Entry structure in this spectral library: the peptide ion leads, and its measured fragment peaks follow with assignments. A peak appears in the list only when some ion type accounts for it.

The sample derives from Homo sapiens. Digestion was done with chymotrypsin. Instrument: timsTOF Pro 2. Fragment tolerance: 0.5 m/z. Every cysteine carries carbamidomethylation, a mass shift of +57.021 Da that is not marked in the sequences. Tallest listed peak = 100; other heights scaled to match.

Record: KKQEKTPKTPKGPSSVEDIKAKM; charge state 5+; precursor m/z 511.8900
Mz=295.72 | h=20 | ion=y5 2+
Mz=349.22 | h=33 | ion=y3
Mz=477.31 | h=100 | ion=y4
Mz=478.32 | h=27 | ion=y4 isotope
Mz=508.31 | h=30 | ion=p-H2O 5+
Mz=514.33 | h=31 | ion=b4
Mz=530.00 | h=28 | ion=y15 3+
Mz=554.31 | h=37 | ion=y10 2+
Mz=605.35 | h=25 | ion=y17 3+
Mz=625.38 | h=19 | ion=b5-NH3
Mz=631.35 | h=24 | ion=y12 2+
Mz=642.41 | h=20 | ion=b5
Mz=705.41 | h=32 | ion=y6
Mz=743.45 | h=34 | ion=b6
Mz=834.45 | h=37 | ion=y7
Mz=933.55 | h=17 | ion=y8
Confidence: very high, 99%

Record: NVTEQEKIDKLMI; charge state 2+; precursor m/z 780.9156
Mz=263.17 | h=28 | ion=y2
Mz=297.19 | h=25 | ion=b3-H2O
Mz=426.23 | h=20 | ion=b4-H2O
Mz=444.24 | h=26 | ion=b4
Mz=504.34 | h=27 | ion=y4
Mz=649.87 | h=100 | ion=b11 2+
Mz=674.38 | h=44 | ion=y11 2+
Mz=701.39 | h=23 | ion=b6
Mz=715.39 | h=44 | ion=b12 2+ or y6-NH3
Mz=771.93 | h=22 | ion=p-H2O 2+
Mz=1185.58 | h=31 | ion=b10
Mz=1246.64 | h=26 | ion=y10
Confidence: very high, 99%

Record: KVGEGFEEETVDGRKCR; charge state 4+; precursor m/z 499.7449
Mz=338.72 | h=19 | ion=y5 2+
Mz=396.23 | h=21 | ion=b4-H2O or y6 2+
Mz=445.76 | h=33 | ion=y7 2+
Mz=471.28 | h=34 | ion=b5
Mz=496.28 | h=100 | ion=y8 2+
Mz=560.80 | h=91 | ion=y9 2+
Mz=590.35 | h=15 | ion=a6 or y15 3+
Mz=600.33 | h=9 | ion=b6-H2O
Mz=618.34 | h=57 | ion=b6
Mz=625.32 | h=79 | ion=y10 2+
Mz=747.38 | h=41 | ion=b7
Mz=748.38 | h=18 | ion=b7 isotope
Mz=876.41 | h=16 | ion=b8
Mz=877.41 | h=8 | ion=b8 isotope
Confidence: very high, 99%

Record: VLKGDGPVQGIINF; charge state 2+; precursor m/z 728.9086
Mz=280.16 | h=63 | ion=y2
Mz=393.25 | h=53 | ion=y3
Mz=513.33 | h=40 | ion=b5
Mz=532.83 | h=43 | ion=b11 2+
Mz=563.36 | h=21 | ion=y5
Mz=589.37 | h=84 | ion=b12 2+
Mz=646.39 | h=100 | ion=b13 2+
Mz=674.37 | h=22 | ion=y6-NH3
Mz=719.92 | h=32 | ion=p-H2O 2+
Mz=766.45 | h=77 | ion=b8
Mz=767.45 | h=31 | ion=b8 isotope
Mz=894.50 | h=48 | ion=b9
Mz=895.50 | h=29 | ion=b9 isotope
Mz=951.52 | h=22 | ion=b10
Mz=1064.60 | h=83 | ion=b11
Mz=1065.60 | h=35 | ion=b11 isotope
Mz=1177.68 | h=51 | ion=b12
Confidence: very high, 99%